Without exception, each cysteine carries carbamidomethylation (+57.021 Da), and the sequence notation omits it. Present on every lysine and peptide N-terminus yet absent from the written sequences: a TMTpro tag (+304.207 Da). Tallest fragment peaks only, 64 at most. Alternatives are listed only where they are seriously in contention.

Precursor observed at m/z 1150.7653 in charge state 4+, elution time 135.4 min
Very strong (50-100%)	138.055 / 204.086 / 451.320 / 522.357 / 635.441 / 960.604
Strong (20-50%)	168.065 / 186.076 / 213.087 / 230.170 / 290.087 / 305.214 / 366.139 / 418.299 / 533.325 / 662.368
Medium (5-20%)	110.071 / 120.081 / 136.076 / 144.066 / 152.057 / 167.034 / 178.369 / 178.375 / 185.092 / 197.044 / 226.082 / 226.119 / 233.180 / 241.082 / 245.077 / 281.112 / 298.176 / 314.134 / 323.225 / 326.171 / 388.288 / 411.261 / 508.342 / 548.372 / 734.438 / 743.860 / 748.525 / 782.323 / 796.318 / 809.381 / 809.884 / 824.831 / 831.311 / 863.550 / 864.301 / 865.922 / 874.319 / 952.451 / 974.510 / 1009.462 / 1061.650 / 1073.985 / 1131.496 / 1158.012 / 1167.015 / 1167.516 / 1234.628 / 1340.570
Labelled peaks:
mz,ion
110.07,Imm-H
136.08,Imm-Y
305.21,cleaved tag
314.13,internal TPD
326.17,internal PDI
418.30,b1+
451.32,y1+
522.36,y2+
533.33,b2+
635.44,y3+
662.37,b3+
748.53,y4+
863.55,y5+
952.45,y14++
960.60,y6+
974.51,b6+
1061.65,y7+
1158.01,b18-NH3++
1234.63,b8+
1340.57,b21-NH3++
Ranking:
- IDEPNTPYHNMIGDDEDAYSDS(+79.97)EGNEVM(+15.99)TPDILAK, very weak, 25%
- IDEPNTPYHNMIGDDEDAYS(+79.97)DSEGNEVM(+15.99)TPDILAK, very weak, 25%
- IDEPNTPYHNM(+15.99)IGDDEDAYSDS(+79.97)EGNEVMTPDILAK, very weak, 15%
- IDEPNTPYHNMIGDDEDAY(+79.97)SDSEGNEVM(+15.99)TPDILAK, very weak, 15%
- another sequence or form, very weak, 20%

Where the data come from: The sample is from Mus musculus. The sample: material: pancreas tissue; extract: phosphopeptide enrichment (Fe-NTA). Protein cleavage by trypsin. Instrument and fragmentation method: Orbitrap Fusion Lumos, HCD.